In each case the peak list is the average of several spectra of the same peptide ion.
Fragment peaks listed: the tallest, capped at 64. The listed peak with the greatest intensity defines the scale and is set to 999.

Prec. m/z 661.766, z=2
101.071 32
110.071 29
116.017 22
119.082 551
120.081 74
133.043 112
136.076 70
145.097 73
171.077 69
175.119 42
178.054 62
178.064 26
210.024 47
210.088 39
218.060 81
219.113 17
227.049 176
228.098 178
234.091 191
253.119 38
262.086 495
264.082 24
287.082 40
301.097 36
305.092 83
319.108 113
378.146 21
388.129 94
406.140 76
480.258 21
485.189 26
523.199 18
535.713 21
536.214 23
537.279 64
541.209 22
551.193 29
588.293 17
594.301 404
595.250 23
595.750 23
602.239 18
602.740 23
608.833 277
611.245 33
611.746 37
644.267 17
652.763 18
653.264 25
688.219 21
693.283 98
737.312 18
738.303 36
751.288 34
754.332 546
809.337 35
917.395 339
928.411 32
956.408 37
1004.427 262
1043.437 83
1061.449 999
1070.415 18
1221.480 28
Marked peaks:
1061.449	y10
754.332	y7
262.086	b2
594.301	y6
917.395	y8
1004.427	y9
234.091	a2
319.108	b3
133.043	immonium C(cam)
388.129	b4-18
305.092	internal C(cam)GS
1043.437	y10-18
218.060	internal C(cam)G
406.140	b4
120.081	immonium F
136.076	immonium Y
537.279	y5
287.082	internal C(cam)GS-18
253.119	y2
611.746	y11^2 13C
301.097	b3-18
611.245	y11^2
551.193	b5-18
1221.480	y11
653.264	parent-18^2 13C
602.740	y11-18^2 13C
536.214	b10^2 13C
535.713	b10^2
378.146	a4
480.258	y4
602.239	y11-18^2
1070.415	b10
737.312	y7-17
652.763	parent-18^2
219.113	internal AF
Interpretation: TC(cam)GSYC(cam)GGRAFS (almost certain, 99%)
Modifications: carbamidomethylation on C2 and carbamidomethylation on C6; Backbone bonds with an ion: 9 of 11; Protein match: Keratin, type II cuticular Hb6 (KRT86, O43790); Taxon: Homo sapiens; Residues the ladder does not order: R9-A10, F11-S12

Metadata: Sample: Homo sapiens. Fragmentation was carried out by HCD.